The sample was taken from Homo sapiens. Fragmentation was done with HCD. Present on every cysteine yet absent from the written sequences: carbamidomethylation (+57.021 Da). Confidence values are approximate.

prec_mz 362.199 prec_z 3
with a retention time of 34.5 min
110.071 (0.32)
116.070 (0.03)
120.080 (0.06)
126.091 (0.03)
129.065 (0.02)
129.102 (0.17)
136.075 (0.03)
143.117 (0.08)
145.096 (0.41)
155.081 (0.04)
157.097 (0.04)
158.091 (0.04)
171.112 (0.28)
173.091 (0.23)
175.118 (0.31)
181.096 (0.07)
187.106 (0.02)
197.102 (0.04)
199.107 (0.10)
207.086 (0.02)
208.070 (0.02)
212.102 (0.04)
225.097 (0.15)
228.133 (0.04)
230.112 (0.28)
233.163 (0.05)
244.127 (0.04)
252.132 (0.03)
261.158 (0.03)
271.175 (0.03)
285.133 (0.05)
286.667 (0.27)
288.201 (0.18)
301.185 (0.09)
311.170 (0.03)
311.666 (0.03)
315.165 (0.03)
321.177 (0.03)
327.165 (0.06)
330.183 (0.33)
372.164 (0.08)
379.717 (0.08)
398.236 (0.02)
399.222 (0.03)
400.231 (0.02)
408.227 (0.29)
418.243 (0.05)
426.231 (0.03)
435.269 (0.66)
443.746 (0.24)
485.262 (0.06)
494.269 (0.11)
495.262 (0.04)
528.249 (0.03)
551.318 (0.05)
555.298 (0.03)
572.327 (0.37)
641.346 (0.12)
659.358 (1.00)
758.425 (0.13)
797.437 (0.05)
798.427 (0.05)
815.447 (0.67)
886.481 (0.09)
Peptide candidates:
  PTAGVSHFLR (very strong)
Mods: none | Elemental formula: C49H77N15O13 | Intensity explained: 94% | Backbone bonds with an ion: 9 of 9 | Protein match: Interleukin-12 receptor subunit beta-1 (IL12RB1, P42701)
Annotated peaks:
110.071	Imm-H
120.080	Imm-F
129.065	internal AG
129.102	internal GV-CO
145.096	internal TA-CO
155.081	internal TA-H2O
157.097	internal GV
158.091	y1-NH3
171.112	a2
173.091	internal TA
175.118	y1
181.096	b2-H2O
187.106	internal VS
197.102	internal SH-CO
199.107	b2
207.086	internal SH-H2O
212.102	internal TAG-H2O
225.097	internal SH
228.133	internal AGV
230.112	internal TAG
233.163	internal FL-CO
244.127	internal GVS
252.132	b3-H2O
261.158	internal FL
271.175	y2-NH3
285.133	internal HF
286.667	y4++
288.201	y2
315.165	internal AGVS
321.177	y5-H2O++
327.165	b4
330.183	y5++
372.164	internal SHF
379.717	y6++
398.236	a5
399.222	y7-H2O++
408.227	y7++
418.243	y3-NH3
426.231	b5
435.269	y3
443.746	y8++
485.262	y9-H2O++
494.269	y9++
555.298	y4-NH3
572.327	y4
641.346	y5-H2O
659.358	y5
758.425	y6
797.437	y7-H2O
798.427	y7-NH3
815.447	y7
886.481	y8